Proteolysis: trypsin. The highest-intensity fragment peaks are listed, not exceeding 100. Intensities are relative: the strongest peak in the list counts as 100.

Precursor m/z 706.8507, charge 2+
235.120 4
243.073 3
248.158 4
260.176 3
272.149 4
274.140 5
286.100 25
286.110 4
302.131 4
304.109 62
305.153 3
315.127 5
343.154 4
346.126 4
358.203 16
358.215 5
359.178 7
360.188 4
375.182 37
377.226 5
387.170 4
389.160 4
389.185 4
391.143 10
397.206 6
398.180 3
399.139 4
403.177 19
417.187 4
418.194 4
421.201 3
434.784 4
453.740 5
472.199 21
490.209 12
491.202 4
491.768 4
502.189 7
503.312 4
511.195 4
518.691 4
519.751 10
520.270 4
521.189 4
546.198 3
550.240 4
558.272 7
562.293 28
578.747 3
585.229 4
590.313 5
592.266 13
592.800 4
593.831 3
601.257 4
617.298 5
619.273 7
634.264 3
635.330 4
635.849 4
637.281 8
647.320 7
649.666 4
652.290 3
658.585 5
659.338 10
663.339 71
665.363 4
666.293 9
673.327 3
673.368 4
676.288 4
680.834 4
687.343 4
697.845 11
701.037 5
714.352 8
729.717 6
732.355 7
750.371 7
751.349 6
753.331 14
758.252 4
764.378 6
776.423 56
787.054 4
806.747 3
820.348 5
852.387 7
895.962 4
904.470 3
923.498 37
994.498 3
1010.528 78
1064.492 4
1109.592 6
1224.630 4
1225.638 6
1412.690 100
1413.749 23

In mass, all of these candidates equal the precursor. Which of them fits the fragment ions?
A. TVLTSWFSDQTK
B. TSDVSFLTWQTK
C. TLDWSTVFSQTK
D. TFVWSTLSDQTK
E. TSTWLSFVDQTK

Candidate B. How many b and y ions does each candidate match? 1 for A, 13 for B, 1 for C, 1 for D and 4 for E.

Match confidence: very high, 99%
Fragment annotation:
1412.690	prec
1010.528	y8
663.339	y5
304.109	b3
776.423	y6
923.498	y7
375.182	a4
562.293	y4
286.100	b3-H2O
472.199	b5-H2O
403.177	b4
358.203	y3-H2O
490.209	b5
697.845	prec-H2O 2+
637.281	b6
750.371	b7
619.273	b6-H2O
732.355	b7-H2O
647.320	y11-H2O 2+
1109.592	y9
1225.638	y10 M+1
453.740	y7-NH3 2+
248.158	y2
1224.630	y10
302.131	internal SDV